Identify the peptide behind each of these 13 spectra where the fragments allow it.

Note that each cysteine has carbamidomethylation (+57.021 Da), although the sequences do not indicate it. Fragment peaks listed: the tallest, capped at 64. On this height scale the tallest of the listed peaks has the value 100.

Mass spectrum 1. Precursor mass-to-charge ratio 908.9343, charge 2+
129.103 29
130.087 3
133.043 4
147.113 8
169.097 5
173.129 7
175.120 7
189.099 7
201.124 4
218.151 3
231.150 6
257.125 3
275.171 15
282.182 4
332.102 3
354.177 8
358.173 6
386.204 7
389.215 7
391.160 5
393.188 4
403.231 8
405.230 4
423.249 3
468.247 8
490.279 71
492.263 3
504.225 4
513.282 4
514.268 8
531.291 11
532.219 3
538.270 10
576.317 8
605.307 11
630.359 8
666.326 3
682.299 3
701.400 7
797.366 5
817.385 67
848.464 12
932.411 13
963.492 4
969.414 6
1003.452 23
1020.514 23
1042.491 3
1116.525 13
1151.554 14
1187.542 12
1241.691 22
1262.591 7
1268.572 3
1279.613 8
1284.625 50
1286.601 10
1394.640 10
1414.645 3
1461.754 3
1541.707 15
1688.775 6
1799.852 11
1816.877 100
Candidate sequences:
1. KFFDQMGDFAVQQGAK - 99%
From protein: Aspartate--tRNA ligase (aspS, A0ABY3Z2Y7); Neutral mass: 1815.854 Da; Residues whose order the peaks leave open: none
Peak identities: y1-H2O (129.103); y1-NH3 (130.087); y1 (147.113); y2-NH3 (201.124); y2 (218.151); QGA internal (257.125); y3 (275.171); y4-NH3 (386.204); FDQ internal (391.160); y4 (403.231); b3-H2O (405.230); y5-NH3 (514.268); y5 (531.291); b4 (538.270); y6 (630.359); b5 (666.326); y7 (701.400); b6 (797.366); y8 (848.464); y9 (963.492); b8 (969.414); y10 (1020.514); y11 (1151.554); y12-NH3 (1262.591); b11-H2O (1268.572); y12 (1279.613); b11 (1286.601); y13 (1394.640); b12 (1414.645); y14 (1541.707); y15 (1688.775); precursor (1816.877)

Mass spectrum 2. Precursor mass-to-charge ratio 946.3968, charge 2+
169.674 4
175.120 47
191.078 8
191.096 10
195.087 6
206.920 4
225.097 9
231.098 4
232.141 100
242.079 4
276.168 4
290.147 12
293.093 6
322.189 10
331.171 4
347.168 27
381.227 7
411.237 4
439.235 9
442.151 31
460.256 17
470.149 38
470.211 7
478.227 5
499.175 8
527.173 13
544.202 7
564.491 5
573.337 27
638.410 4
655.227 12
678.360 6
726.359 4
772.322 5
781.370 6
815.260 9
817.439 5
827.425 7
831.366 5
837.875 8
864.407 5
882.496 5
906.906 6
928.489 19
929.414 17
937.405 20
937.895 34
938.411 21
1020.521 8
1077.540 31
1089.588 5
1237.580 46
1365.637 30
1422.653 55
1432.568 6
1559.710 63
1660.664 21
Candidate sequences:
1. GCDHGQCGSCTVLLDGR - 99%
From protein: Carbon monoxide dehydrogenase small chain (cutS2, A0ABY3Z734); Neutral mass: 1890.779 Da; Residues whose order the peaks leave open: G1-C2, S9-V12
Peak identities: y1 (175.120); HG internal (195.087); y2 (232.141); y3 (347.168); a4 (442.151); y4 (460.256); b4 (470.149); a5 (499.175); b5 (527.173); y5 (573.337); b6 (655.227); b7 (815.260); y15++ (837.875); precursor-H2O++ (937.405); precursor-NH3++ (937.895); y9 (1020.521); y10 (1077.540); y11 (1237.580); y12 (1365.637); y13 (1422.653); b13 (1432.568); y14 (1559.710); b15 (1660.664)

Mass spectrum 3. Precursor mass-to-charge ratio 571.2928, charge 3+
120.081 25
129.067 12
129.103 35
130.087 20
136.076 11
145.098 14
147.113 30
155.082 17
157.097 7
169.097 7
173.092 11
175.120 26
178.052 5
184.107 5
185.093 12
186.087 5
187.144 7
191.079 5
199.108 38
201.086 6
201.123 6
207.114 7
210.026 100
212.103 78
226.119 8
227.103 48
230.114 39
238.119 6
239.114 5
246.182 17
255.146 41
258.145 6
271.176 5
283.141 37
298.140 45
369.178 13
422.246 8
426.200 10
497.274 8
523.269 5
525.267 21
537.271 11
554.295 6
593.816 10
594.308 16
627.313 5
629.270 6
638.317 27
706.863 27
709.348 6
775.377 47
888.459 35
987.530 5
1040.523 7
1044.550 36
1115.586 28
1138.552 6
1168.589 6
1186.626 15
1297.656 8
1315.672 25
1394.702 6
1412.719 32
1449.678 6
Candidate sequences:
1. QDITYHTLLHEDVK - 60%
2. none of these - 40%
Neutral mass: 1710.857 Da
Peak identities: y1-H2O (129.103); y1-NH3 (130.087); immonium Y (136.076); y1 (147.113); y2 (246.182); y5 (627.313); b12-NH3 (1449.678)

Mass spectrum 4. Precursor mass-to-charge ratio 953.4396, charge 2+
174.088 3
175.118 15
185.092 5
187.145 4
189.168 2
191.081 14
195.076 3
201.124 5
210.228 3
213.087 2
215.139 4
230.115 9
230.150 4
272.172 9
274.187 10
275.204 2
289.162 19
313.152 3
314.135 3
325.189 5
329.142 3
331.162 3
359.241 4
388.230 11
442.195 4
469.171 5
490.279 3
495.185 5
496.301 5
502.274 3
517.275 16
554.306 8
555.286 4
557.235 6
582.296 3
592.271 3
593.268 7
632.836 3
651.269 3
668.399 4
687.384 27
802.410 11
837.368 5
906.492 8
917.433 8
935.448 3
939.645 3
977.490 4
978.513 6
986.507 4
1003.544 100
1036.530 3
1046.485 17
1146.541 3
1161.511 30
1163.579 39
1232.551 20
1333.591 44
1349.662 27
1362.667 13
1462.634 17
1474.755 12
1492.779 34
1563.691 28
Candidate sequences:
1. AGNENAWCPPNAQHALR - 90%
From protein: NADH dehydrogenase-like protein (SRIMR7_24625, A0ABY3Z4U6); Neutral mass: 1904.865 Da; Residues whose order the peaks leave open: A1-A6, P10-Q13, A15-L16
Peak identities: y1 (175.118); y3 (359.241); b5-NH3 (469.171); y4 (496.301); y9++ (502.274); b6 (557.235); y10++ (582.296); y8 (906.492); y9-NH3 (986.507); y9 (1003.544); y10-NH3 (1146.541); y10 (1163.579); y11 (1349.662)

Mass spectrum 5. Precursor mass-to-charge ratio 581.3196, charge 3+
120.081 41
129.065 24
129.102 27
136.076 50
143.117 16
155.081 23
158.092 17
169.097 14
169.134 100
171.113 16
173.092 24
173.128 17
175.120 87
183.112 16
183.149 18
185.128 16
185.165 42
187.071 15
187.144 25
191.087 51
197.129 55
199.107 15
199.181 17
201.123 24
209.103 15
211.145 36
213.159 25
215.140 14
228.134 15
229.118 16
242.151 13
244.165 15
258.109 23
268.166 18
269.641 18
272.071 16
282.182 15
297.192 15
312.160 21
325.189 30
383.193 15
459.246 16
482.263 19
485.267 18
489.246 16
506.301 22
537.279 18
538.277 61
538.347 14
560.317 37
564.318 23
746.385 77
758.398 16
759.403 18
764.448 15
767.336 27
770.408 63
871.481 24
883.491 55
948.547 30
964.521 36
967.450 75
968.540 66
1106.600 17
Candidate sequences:
1. EREILELIGEGLTNR - 90%
From protein: Transcriptional regulatory protein DevR (DosR) (devR2, A0ABY3Z3G9); Neutral mass: 1740.937 Da; Residues whose order the peaks leave open: E1-E6, G9-E10, G11-N14
Peak identities: y1-NH3 (158.092); y1 (175.120); y5 (560.317); y7 (746.385); b6 (770.408); precursor++ (871.481); b7 (883.491)

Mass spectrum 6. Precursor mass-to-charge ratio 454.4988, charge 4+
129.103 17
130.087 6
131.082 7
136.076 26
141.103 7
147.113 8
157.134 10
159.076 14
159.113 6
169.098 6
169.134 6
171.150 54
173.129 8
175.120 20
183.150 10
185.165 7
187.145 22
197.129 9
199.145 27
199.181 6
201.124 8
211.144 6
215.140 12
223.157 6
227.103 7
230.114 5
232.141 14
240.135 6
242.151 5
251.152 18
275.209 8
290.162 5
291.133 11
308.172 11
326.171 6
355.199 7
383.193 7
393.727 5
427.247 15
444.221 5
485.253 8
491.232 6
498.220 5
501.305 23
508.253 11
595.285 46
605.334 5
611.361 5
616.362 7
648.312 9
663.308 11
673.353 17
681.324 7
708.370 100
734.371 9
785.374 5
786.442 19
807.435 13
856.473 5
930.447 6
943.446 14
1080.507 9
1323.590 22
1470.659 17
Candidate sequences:
1. EKEELSVTLLGDPEKK - 90%
From protein: thioredoxin-dependent peroxiredoxin (bcp2, A0ABY3Z5G8); Neutral mass: 1813.966 Da; Residues whose order the peaks leave open: E1-L9, G11-D12, P13-E14
Peak identities: y1-H2O (129.103); y1-NH3 (130.087); y1 (147.113); b2-H2O (240.135); y4-H2O++ (242.151); y4++ (251.152); y2 (275.209); y7++ (393.727); b4-H2O (498.220); y4 (501.305); y6 (673.353); y7 (786.442)

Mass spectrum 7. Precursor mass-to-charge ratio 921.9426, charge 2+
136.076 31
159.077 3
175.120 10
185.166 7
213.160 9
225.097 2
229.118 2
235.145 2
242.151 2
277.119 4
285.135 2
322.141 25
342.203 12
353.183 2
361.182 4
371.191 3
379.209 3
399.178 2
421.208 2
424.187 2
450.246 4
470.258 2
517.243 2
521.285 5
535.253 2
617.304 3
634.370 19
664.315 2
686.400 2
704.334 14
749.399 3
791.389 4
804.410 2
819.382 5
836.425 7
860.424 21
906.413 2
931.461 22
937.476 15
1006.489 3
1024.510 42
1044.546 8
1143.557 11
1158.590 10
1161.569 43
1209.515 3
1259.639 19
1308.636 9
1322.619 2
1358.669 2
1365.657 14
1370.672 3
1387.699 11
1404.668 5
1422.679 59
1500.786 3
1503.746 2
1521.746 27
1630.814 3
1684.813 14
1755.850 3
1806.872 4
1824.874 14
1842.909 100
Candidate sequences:
1. SAYVGGFHSTSDLAAGFR - 99%
From protein: Nicotinate phosphoribosyltransferase (pncB1, A0ABY3Z7S7); Neutral mass: 1841.871 Da; Residues whose order the peaks leave open: G16-F17
Peak identities: immonium Y (136.076); b2 (159.077); y1 (175.120); HS internal (225.097); DL internal (229.118); FH internal (285.135); b3 (322.141); DLAA internal (371.191); y3 (379.209); GGFH internal (399.178); b4 (421.208); y4 (450.246); b6-H2O (517.243); y5 (521.285); b6 (535.253); y6 (634.370); b7-H2O (664.315); y7 (749.399); a8 (791.389); b8 (819.382); y8 (836.425); b9 (906.413); y9 (937.476); y10-H2O (1006.489); y10 (1024.510); y11-H2O (1143.557); y11 (1161.569); b12 (1209.515); y12 (1308.636); y13 (1365.657); y14-H2O (1404.668); y14 (1422.679); y15-H2O (1503.746); y15 (1521.746); y16 (1684.813); y17 (1755.850)

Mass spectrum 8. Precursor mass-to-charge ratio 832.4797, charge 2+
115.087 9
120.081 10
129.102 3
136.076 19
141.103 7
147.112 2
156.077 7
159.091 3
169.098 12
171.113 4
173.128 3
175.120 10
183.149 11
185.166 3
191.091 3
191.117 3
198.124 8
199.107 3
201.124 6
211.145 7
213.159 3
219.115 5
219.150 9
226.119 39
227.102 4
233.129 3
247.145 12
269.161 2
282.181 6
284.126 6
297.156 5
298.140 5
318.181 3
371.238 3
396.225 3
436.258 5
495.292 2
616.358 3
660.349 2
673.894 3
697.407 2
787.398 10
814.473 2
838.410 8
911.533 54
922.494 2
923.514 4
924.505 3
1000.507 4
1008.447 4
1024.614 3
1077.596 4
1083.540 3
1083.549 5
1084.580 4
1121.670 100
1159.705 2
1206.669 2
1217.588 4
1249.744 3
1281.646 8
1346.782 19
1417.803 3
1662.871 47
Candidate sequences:
1. FVAPQPLPTLTQPVR - 99%
From protein: Alpha/beta hydrolase family protein (SRIMR7_22985, A0ABY3Z4K2); Neutral mass: 1662.945 Da; Residues whose order the peaks leave open: F1-V2, T9-Q12, P13-V14
Peak identities: immonium F (120.081); AP-CO internal (141.103); AP internal (169.098); VA internal (171.113); y1 (175.120); PL-CO internal (183.149); PQ-CO internal (198.124); PT internal (199.107); PL internal (211.145); a2 (219.150); PQ internal (226.119); b2 (247.145); APQ internal (297.156); b3 (318.181); y3 (371.238); VAPQ internal (396.225); PQPL internal (436.258); y11-H2O++ (616.358); y12++ (673.894); y7 (814.473); y8 (911.533); y9 (1024.614); y10 (1121.670); y11 (1249.744); y12 (1346.782); y13 (1417.803)

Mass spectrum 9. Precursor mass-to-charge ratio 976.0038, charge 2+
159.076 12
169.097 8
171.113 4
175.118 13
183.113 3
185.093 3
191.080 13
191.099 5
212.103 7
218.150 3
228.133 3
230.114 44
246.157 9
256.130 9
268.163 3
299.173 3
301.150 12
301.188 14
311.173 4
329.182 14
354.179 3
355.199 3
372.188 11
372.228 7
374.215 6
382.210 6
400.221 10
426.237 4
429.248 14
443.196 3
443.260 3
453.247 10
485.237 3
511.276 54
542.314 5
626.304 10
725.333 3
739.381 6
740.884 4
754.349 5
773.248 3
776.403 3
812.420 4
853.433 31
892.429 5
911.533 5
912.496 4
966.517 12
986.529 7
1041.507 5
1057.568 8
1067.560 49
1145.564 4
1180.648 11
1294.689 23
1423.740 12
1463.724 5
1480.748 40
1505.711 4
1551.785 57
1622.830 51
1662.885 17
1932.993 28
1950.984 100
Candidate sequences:
1. TGAVAAGENLTINLDHQAR - 99%
From protein: General stress protein 16U (yceD13, A0ABY3ZC55); Neutral mass: 1949.993 Da; Residues whose order the peaks leave open: T1-G2
Peak identities: b2 (159.076); AV internal (171.113); y1 (175.118); b3-H2O (212.103); NL internal (228.133); b3 (230.114); y2 (246.157); GAVA internal (299.173); a4 (301.188); b4-H2O (311.173); b4 (329.182); a5 (372.228); y3 (374.215); b5-H2O (382.210); b5 (400.221); b6-H2O (453.247); y4 (511.276); y5 (626.304); y6 (739.381); y13++ (740.884); b9-NH3 (754.349); y14++ (776.403); y7 (853.433); y8 (966.517); y9 (1067.560); y10 (1180.648); y11 (1294.689); y12 (1423.740); y13-NH3 (1463.724); y13 (1480.748); y14 (1551.785); y15 (1622.830)

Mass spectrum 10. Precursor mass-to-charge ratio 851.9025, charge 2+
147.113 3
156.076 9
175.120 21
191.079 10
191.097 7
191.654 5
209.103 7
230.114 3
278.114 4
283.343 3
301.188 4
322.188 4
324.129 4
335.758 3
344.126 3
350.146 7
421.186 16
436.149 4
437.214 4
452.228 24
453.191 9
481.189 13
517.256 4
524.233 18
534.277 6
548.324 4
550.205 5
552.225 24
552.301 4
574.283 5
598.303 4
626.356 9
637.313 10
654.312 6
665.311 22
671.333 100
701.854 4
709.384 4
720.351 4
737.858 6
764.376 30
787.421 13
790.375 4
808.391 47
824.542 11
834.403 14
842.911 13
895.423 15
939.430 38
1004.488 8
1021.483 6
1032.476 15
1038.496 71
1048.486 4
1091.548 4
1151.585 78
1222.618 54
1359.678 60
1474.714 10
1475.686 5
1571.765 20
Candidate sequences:
1. MPDHAIVMHPGPMNR - 99%
From protein: Aspartate carbamoyltransferase (pyrB, A0ABY3ZA94); Neutral mass: 1701.790 Da; Residues whose order the peaks leave open: P12-N14
Peak identities: y1 (175.120); HA internal (209.103); HAI internal (322.188); DHA internal (324.129); b3 (344.126); PDH internal (350.146); PDHA internal (421.186); DHAI internal (437.214); a4 (453.191); b4 (481.189); y4 (517.256); a5 (524.233); b5 (552.225); y5 (574.283); a6 (637.313); y6-NH3 (654.312); b6 (665.311); y6 (671.333); y13++ (737.858); b7 (764.376); y7 (808.391); precursor-H2O++ (842.911); b8 (895.423); y8 (939.430); a9 (1004.488); y9-NH3 (1021.483); b9 (1032.476); y9 (1038.496); y10 (1151.585); y11 (1222.618); y12 (1359.678); y13 (1474.714); y14 (1571.765)

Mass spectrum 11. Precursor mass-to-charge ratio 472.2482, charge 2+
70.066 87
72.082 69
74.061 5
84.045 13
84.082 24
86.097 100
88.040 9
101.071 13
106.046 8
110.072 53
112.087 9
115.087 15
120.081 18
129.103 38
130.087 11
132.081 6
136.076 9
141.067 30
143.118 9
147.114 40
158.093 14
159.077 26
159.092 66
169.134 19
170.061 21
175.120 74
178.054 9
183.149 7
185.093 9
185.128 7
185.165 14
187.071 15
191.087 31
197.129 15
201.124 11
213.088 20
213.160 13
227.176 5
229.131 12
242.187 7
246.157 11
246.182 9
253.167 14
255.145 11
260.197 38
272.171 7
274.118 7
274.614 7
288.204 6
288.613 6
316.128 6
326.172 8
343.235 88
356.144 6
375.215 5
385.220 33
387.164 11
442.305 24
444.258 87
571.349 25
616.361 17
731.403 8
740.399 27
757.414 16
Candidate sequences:
1. ADWEVPVK - 99%
From protein: phospholipase C (plcN2, A0ABY3YY99); Neutral mass: 942.482 Da; Residues whose order the peaks leave open: A1-D2
Peak identities: immonium P (70.066); immonium V (72.082); immonium E-H2O (84.045); immonium K-NH3 (84.082); immonium D (88.040); y1-H2O (129.103); y1-NH3 (130.087); y1 (147.114); a2 (159.077); immonium W (159.092); b2 (187.071); y2 (246.182); EVP internal (326.172); y3 (343.235); y4 (442.305); y5 (571.349); y6-NH3 (740.399); y6 (757.414)

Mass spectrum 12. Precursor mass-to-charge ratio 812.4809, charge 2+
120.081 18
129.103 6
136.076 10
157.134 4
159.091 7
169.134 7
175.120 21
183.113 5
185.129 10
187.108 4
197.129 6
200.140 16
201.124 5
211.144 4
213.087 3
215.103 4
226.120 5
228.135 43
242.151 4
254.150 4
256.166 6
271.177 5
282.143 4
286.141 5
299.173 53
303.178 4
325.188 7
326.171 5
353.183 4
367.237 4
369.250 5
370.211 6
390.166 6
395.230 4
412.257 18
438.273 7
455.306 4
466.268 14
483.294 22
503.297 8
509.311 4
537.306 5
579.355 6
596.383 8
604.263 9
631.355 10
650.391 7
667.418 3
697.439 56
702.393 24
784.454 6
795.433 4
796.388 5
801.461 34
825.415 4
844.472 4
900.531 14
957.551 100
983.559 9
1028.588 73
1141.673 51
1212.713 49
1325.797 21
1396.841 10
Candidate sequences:
1. NLALALAGVVAQSLQR - 99%
From protein: Phosphoserine phosphatase RsbP (rsbP1, A0ABY3YU87); Neutral mass: 1622.947 Da; Residues whose order the peaks leave open: N1-L2, S13-L14
Peak identities: LA-CO internal (157.134); y1 (175.120); SL-H2O internal (183.113); LA internal (185.129); a2 (200.140); SL internal (201.124); b2 (228.135); LQ internal (242.151); ALA internal (256.166); a3 (271.177); b3-NH3 (282.143); b3 (299.173); y2 (303.178); LALA internal (369.250); b4-NH3 (395.230); b4 (412.257); b5-NH3 (466.268); b5 (483.294); y4 (503.297); b6-NH3 (579.355); b6 (596.383); y5 (631.355); b7-NH3 (650.391); b7 (667.418); y6 (702.393); y7 (801.461); y8 (900.531); y9 (957.551); y10 (1028.588); y11 (1141.673); y12 (1212.713); y13 (1325.797); y14 (1396.841)

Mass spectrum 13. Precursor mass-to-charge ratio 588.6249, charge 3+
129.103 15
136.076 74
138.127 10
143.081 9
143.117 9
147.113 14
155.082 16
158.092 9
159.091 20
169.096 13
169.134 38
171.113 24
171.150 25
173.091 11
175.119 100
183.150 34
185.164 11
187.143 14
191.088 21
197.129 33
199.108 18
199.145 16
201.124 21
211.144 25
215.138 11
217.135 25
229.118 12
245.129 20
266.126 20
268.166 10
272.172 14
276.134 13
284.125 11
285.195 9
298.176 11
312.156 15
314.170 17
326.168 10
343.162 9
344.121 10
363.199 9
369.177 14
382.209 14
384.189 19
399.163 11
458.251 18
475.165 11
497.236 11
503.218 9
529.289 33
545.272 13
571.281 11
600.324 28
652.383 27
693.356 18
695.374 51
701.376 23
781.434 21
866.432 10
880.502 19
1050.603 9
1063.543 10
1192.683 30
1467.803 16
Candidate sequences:
1. AALTAEIDDYTAAWPR - 90%
From protein: Aminodeoxyfutalosine deaminase (add2, A0ABY3YY86); Neutral mass: 1762.853 Da; Residues whose order the peaks leave open: L3-Y10
Peak identities: immonium Y (136.076); b2 (143.081); y1-NH3 (158.092); immonium W (159.091); y1 (175.119); y2 (272.172); AEI internal (314.170); y3 (458.251); y4 (529.289); y5 (600.324); y6 (701.376)

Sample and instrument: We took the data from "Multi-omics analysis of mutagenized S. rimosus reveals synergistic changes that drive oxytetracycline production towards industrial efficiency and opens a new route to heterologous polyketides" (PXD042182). The sample derives from Streptomyces rimosus subsp. rimosus. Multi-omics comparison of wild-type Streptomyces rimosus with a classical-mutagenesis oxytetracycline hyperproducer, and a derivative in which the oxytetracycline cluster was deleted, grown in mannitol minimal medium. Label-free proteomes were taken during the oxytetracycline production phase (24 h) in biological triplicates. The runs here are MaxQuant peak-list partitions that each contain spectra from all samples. Cleaved with trypsin. Instrument | Q Exactive HF. Multiply charged fragments may be listed at their singly charged m/z, since the data were charge-deconvoluted.